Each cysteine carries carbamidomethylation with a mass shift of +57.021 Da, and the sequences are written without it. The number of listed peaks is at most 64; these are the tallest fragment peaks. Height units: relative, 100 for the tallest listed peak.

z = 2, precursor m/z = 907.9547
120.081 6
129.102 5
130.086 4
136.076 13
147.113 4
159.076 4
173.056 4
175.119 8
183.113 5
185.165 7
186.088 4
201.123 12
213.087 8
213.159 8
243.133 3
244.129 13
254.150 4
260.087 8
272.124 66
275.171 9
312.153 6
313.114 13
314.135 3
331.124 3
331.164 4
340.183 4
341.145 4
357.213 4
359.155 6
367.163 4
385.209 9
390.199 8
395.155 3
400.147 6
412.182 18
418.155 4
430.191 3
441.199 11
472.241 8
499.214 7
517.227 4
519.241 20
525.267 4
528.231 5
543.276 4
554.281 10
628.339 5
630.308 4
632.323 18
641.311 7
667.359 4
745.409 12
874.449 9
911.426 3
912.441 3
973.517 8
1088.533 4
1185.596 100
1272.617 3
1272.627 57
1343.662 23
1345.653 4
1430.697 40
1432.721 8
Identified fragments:
1185.596,y11
272.124,b3
1272.627,y12
1430.697,y14
1343.662,y13
519.241,y5
632.323,y6
244.129,a3
201.123,y2-NH3
745.409,y7
441.199,int(PDVE)
554.281,int(PDVEI)
874.449,y8
385.209,b4
275.171,y3
973.517,y9
472.241,b5
390.199,y4
213.087,int(PD)
213.159,int(VL)
185.165,int(VL-CO)
312.153,int(PDV)
129.102,y1-H2O
147.113,y1
543.276,b6
159.076,int(SA)
1088.533,y10
667.359,int(PDVEII)
357.213,a4
630.308,b7
130.086,y1-NH3
173.056,b2
525.267,b6-H2O
243.133,int(EI)
Candidates, best first:
#1 GDVLSASPDVEIIEDGAK 0.99
PTMs: none
Molecular formula: C77H127N19O31
Precursor mass error: +0.2 ppm
Source protein: Titin isoform X1 (ttn.1, A0AC58GHJ4)
Location: 6062-6079
Taxon: Danio rerio
Order taken from the database: G1-D2, G16-A17

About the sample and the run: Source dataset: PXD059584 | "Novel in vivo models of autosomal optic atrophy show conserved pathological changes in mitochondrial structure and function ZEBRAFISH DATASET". The sample comes from Danio rerio. The study tests how loss of Opa1, the gene behind autosomal optic atrophy, affects mitochondrial proteins in vivo, using zebrafish opa1 crispant larvae. Heads of opa1 crispant and buffer-injected control larvae at about 123 hours post fertilisation were compared by label-free proteomics. Experimental condition: material: larval heads. Proteins were cut into peptides with trypsin. MS used: Q Exactive. Fragment m/z values are singly charged equivalents where a charge could be assigned, and as recorded otherwise.